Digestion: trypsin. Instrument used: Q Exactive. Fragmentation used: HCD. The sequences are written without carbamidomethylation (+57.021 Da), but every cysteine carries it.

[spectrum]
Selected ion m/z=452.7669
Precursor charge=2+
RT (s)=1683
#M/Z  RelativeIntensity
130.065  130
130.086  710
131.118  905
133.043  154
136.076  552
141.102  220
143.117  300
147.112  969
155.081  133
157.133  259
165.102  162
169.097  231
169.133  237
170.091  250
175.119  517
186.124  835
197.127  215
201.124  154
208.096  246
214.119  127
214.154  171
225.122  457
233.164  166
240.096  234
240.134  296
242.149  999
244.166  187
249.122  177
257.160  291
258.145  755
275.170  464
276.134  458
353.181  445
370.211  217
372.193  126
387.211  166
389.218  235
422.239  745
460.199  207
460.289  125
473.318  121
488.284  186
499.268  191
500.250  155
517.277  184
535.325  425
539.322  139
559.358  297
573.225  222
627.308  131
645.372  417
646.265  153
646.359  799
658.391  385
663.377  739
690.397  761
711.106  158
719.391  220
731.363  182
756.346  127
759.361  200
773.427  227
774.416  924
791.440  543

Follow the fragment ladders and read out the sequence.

The precursor at m/z 452.7669 with charge 2+ has a neutral mass of 903.519 Da.

y series, reading in from the C-terminus, initial value water plus a proton (19.018):
y1 147.112: +128.094 = K
y2 275.170: +128.058 = Q
y3 422.239: +147.069 = F
y4 535.325: +113.086 = L/I
y5 663.377: +128.052 = Q
y6 791.440: +128.063 = Q
What is left from the last y ion to MH+: 113.09 = L/I

The b series is read from the N-terminus and starts from a proton (1.007):
b2 242.149: +241.142 = a gap that fits L/I + Q (order open)
b3 370.211: +128.062 = Q

The matched peptide is IQQLFQK, calculated mass 903.518 Da. The ladders do not distinguish L from I.

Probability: 99%
Matched peaks: y1 (147.112); y2 (275.170); y3 (422.239); y4 (535.325); y5 (663.377); y6 (791.440); b2 (242.149); b3 (370.211); y1-NH3 (130.086); y2-H2O (257.160); y2-NH3 (258.145); y5-NH3 (646.359); y6-NH3 (774.416); b2-NH3 (225.122); b3-NH3 (353.181); a2 (214.154); FQ internal (276.134); QLF internal (389.218); QQLF internal (517.277)